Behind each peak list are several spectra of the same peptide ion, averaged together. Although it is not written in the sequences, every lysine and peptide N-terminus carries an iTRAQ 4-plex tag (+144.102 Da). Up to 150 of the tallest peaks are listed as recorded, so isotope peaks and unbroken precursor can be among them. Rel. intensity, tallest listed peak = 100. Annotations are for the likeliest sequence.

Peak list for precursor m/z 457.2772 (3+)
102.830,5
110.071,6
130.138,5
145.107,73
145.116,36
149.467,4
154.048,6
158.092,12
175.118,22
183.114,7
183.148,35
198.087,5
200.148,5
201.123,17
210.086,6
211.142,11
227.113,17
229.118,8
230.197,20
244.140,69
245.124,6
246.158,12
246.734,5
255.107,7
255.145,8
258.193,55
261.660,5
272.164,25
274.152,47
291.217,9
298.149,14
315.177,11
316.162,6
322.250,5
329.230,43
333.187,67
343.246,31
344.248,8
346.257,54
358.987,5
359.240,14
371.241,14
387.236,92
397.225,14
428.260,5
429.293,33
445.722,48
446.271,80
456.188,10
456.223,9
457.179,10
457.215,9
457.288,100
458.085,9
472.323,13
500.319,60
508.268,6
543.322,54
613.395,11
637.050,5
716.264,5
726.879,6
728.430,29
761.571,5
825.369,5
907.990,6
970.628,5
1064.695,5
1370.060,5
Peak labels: 175.118 -> y1 | 333.187 -> y3 | 446.271 -> y4 | 543.322 -> y5 | 272.164 -> y5^2 | 274.152 -> b1 | 387.236 -> b2 | 500.319 -> b3 | 613.395 -> b4 | 728.430 -> b5 | 158.092 -> y1-NH3 | 244.140 -> y2-H2O | 245.124 -> y2-NH3 | 315.177 -> y3-H2O | 316.162 -> y3-NH3 | 428.260 -> y4-H2O | 246.158 -> a1 | 359.240 -> a2 | 472.323 -> a3 | 183.148 -> int PL-CO | 201.123 -> int ID-CO | 211.142 -> int PL | 229.118 -> int ID | 145.107 -> cleaved tag
Possible identities:
1) EIIIDVPLASR - very high
Mods: only the fixed ones; Calculated monoisotopic mass: 1368.8099 Da; Source protein: Photosystem I reaction center subunit III, chloroplastic (PSAF, Q9SHE8); Position in protein: 185-195; Species: Arabidopsis thaliana; Order not fixed by the main ion series: A9-S10

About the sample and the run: Sample: Arabidopsis thaliana. Dissociation method: HCD.